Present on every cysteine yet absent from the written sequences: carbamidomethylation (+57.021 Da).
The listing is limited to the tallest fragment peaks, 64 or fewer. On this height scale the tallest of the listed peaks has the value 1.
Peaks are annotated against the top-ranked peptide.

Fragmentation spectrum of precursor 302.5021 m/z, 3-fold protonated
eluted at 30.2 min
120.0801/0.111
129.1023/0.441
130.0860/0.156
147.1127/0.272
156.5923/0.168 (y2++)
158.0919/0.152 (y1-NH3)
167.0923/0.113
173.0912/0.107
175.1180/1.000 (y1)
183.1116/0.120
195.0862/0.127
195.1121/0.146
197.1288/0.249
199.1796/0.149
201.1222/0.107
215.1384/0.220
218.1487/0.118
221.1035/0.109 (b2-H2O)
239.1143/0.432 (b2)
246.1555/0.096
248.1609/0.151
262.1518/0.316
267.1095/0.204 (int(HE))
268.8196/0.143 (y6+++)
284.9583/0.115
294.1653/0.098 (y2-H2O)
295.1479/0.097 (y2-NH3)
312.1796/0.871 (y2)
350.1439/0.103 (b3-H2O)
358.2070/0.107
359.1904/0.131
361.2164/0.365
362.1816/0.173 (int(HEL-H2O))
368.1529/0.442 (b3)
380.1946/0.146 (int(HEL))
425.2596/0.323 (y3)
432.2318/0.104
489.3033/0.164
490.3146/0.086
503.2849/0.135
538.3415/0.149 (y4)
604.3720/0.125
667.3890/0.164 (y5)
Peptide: THELLHR [99%]
Modified residues: none | Formula: C39H64N14O11 | Theoretical neutral mass: 904.4879 Da | Mass error: -3.8 ppm | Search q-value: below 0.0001 | Protein match: AP-3 complex subunit beta (Ap3b1, A0ABK0LIE5) | Residues: 872-878 | Species: Rattus norvegicus

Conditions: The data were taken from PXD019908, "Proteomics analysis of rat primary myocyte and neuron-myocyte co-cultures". Sample: Rattus norvegicus. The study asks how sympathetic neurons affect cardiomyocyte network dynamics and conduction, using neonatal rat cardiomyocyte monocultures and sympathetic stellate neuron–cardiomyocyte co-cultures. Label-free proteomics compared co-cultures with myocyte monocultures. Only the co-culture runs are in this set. Digestion was done with trypsin. The instrument in this experiment was Q Exactive.